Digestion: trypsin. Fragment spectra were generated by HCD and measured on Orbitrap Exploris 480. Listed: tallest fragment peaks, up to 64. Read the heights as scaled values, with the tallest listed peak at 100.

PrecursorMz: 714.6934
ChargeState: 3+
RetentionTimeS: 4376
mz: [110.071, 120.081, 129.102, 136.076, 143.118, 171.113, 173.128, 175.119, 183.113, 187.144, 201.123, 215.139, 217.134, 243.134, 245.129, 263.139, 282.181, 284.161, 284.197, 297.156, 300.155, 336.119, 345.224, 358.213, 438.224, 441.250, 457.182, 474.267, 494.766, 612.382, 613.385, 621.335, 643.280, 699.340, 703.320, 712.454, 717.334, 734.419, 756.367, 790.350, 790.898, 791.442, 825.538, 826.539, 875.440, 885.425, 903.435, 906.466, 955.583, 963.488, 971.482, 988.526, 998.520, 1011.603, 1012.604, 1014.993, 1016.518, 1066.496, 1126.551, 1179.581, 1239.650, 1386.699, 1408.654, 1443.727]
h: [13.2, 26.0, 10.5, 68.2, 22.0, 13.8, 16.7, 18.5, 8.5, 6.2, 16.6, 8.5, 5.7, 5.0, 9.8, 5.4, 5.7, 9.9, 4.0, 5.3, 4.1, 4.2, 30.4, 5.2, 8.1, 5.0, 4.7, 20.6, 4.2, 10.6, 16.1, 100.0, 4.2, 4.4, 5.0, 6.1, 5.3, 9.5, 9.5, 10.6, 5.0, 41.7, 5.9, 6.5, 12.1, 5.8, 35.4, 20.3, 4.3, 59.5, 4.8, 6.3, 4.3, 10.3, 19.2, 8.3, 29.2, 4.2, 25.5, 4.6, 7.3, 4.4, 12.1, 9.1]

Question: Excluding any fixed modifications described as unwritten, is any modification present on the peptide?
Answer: No modification to report.

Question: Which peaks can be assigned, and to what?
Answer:
mz,ion
621.335,y5
136.076,immonium Y
963.488,y9
791.442,y7
903.435,b8
345.224,y3
1016.518,b9
120.081,immonium F
1126.551,y10
143.118,internal-GI-CO
474.267,y4
906.466,y8
175.119,y1
173.128,a2
201.123,b2
171.113,internal-GI
110.071,immonium H
1408.654,b13
875.440,a8
756.367,b7
734.419,y6
1443.727,y13
183.113,b2-H2O
1014.993,y18^2
988.526,a9
885.425,b8-H2O
282.181,b3-H2O
790.898,y14^2
971.482,y17^2
457.182,internal-FDHG
1179.581,b10
1386.699,y12
699.340,b6
336.119,internal-YGD
300.155,internal-EGI

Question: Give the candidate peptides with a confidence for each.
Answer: ISVFDHGFLYGDGIFEGIR [99%]

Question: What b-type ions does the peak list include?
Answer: b2, b6, b7, b8, b9, b10 and b13.

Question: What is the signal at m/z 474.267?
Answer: m/z 474.267, ion y4, the last 4 residues (EGIR), charge 1+.

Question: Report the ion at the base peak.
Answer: The identity of the m/z 621.335 peak is y5: the last 5 residues (FEGIR), charge 1+.